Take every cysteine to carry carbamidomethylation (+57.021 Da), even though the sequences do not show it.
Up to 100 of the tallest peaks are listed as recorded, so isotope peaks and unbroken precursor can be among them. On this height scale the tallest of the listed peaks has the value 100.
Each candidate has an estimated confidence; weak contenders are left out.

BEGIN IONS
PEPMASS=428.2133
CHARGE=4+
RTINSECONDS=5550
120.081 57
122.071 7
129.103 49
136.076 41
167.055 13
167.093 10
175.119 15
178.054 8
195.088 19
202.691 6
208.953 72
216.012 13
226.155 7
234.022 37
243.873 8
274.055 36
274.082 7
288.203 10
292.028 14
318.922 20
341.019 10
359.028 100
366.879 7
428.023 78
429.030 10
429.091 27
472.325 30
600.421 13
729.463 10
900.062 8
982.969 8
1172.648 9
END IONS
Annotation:
120.081: immonium F
136.076: immonium Y
175.119: y1
288.203: y2
472.325: y4
600.421: y5
729.463: y6
Proposed peptides:
1. MGHSEEFYEKALLR, probable
Elemental formula: C76H116N20O23S | Precursor mass error: -0.1 ppm | Matched intensity: 23% | Bond coverage: 5 of 13 | From protein: Ribosomal protein l7/l12-like protein (LtaPh_1401400, A0A640KCL6) | Residues: 58-71 | Measured neutral mass: 1708.824 Da | Order not shown by the fragments: M1-Y8, A11-L12

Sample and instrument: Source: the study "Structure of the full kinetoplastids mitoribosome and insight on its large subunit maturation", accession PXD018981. Species in the dataset: Leishmania tarentolae and Trypanosoma cruzi cruzi. The proteins were cleaved with trypsin. Acquired on Q Exactive.